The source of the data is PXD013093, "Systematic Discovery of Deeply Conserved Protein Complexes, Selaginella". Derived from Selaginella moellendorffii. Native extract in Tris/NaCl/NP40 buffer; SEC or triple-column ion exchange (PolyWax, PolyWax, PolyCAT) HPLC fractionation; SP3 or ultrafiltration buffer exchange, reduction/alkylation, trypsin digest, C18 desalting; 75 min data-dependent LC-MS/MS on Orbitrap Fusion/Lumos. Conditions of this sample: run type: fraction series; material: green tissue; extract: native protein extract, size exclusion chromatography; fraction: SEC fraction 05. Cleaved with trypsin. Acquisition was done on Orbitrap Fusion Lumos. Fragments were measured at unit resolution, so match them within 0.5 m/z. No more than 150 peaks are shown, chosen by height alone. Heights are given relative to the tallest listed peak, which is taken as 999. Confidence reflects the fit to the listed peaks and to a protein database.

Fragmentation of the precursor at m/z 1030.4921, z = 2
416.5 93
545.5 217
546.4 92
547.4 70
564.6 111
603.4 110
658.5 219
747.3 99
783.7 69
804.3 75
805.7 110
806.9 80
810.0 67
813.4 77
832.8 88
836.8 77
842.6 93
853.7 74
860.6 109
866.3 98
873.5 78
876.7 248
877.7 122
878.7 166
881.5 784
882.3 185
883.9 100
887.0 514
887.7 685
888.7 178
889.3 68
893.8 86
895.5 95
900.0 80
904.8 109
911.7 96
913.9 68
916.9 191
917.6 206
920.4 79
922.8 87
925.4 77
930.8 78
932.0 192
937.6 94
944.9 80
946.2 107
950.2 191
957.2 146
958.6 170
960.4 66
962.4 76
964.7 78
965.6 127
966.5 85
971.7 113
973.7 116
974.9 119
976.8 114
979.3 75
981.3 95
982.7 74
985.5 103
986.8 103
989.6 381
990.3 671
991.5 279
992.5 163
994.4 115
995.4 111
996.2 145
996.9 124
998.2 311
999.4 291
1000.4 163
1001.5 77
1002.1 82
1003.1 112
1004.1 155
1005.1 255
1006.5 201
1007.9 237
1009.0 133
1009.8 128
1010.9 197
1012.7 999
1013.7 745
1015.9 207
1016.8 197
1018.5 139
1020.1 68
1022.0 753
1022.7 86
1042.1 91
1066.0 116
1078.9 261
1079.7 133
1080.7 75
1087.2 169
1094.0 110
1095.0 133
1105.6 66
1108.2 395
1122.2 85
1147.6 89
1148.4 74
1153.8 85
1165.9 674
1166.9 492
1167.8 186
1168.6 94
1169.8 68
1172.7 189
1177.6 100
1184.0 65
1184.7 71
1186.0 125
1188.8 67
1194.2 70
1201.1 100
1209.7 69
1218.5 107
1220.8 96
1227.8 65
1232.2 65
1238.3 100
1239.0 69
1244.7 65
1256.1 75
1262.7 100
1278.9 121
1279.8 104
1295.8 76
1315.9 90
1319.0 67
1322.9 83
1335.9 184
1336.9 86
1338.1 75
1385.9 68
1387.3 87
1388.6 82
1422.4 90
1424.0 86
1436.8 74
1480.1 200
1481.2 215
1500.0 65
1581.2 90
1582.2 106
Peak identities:
- 416.5: y3
- 545.5: y4
- 658.5: y5
- 805.7: y6
- 876.7: y7
- 1078.9: y9
- 1165.9: y10
- 1278.9: y11
- 1335.9: y12
- 895.5: b9
- 982.7: b10
- 1184.7: b12
- 973.7: y8-18
- 1319.0: y12-17
- 964.7: b10-18
- 965.6: b10-17
- 1385.9: b14-17
- 1022.0: precursor-18^2
- 546.4: y4 M+1
- 966.5: b10-17 M+1
- 1079.7: y9 M+1
- 1166.9: y10 M+1
- 1279.8: y11 M+1
- 1336.9: y12 M+1
Candidates:
1) QM(ox)GFTGSGISSDAFIEQIR (confidence 99%)
Modified residues: oxidation on M2
Theoretical neutral mass: 2058.9681 Da
Error: +0.8 ppm
Intensity explained: 20%
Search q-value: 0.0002
Protein: Peptidase S49 domain-containing protein (SELMODRAFT_156630, D8SM92)
Position in protein: 279-297
Species: Selaginella moellendorffii
Precursor neutral mass: 2058.970 Da